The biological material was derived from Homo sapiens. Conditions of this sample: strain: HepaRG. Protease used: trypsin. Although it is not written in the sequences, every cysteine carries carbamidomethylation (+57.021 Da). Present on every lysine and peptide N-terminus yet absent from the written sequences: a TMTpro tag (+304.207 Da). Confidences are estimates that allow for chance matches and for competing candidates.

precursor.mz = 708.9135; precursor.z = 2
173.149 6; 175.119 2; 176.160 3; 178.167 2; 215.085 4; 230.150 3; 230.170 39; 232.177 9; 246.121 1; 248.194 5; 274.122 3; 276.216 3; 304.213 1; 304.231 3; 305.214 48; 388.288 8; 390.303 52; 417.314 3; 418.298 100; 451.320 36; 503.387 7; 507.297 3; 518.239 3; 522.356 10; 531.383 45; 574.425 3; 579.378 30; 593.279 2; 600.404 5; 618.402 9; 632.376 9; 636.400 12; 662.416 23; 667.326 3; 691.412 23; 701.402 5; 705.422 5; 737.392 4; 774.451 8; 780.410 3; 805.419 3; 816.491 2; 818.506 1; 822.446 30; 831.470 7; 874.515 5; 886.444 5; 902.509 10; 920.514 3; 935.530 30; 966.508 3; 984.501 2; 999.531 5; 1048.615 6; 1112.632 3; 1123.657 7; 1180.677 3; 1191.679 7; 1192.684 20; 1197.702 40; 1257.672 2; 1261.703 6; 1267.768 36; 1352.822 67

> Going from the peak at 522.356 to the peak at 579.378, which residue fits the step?
The gap comes to 57.022. The residue that fits is glycine (G), residue mass 57.021.

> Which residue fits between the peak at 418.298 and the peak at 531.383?
It works out to 113.085, which fits leucine or isoleucine (L/I) (residue mass 113.084).

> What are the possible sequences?
IICM[Oxidation]GAK [0.99]

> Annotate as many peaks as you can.
418.298 b1; 390.303 a1; 305.214 cleaved tag; 531.383 b2; 451.320 y1; 822.446 y5-CH4SO; 935.530 y6-CH4SO; 579.378 y3; 662.416 y4-CH4SO; 691.412 b3; 902.509 b6-CH4SO; 522.356 y2; 774.451 b4-CH4SO; 503.387 a2; 831.470 b5-CH4SO; 999.531 y6; 886.444 y5; 966.508 b6